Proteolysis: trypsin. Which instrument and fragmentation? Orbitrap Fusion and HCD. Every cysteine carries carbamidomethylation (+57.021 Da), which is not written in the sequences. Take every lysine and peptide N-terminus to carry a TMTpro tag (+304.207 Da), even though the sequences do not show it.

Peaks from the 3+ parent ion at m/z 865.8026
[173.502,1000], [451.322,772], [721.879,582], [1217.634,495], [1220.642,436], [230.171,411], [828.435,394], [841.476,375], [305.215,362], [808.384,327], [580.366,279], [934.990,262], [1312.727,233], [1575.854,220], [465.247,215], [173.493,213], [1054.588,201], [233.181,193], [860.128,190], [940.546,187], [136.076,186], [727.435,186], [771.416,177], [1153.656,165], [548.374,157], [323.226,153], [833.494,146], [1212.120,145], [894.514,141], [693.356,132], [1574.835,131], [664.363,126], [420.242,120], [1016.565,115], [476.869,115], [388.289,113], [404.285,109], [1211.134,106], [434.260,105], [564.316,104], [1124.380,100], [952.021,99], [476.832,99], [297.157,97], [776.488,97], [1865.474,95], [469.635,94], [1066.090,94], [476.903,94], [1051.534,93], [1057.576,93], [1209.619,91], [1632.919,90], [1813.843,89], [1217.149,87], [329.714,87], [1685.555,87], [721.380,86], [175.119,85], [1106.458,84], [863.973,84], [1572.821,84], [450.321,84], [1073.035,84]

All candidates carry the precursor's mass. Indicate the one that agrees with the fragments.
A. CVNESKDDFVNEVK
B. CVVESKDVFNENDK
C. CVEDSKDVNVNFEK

C - CVEDSKDVNVNFEK. Matching b and y ions: 7 for A, 6 for B and 20 for C.

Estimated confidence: very strong
Interpreted peaks:
mz,ion
305.215,whole tag
451.322,y1
465.247,b1
564.316,b2
580.366,y2
664.363,b6²⁺
693.356,b3
721.879,b7²⁺
727.435,y3
771.416,b8²⁺
808.384,b4
828.435,b9²⁺
841.476,y4
860.128,precursor-NH3³⁺
894.514,y10²⁺
934.990,b11²⁺
940.546,y5
952.021,y11²⁺
1054.588,y6
1057.576,y13-NH3²⁺
1066.090,y13²⁺
1073.035,b13²⁺
1153.656,y7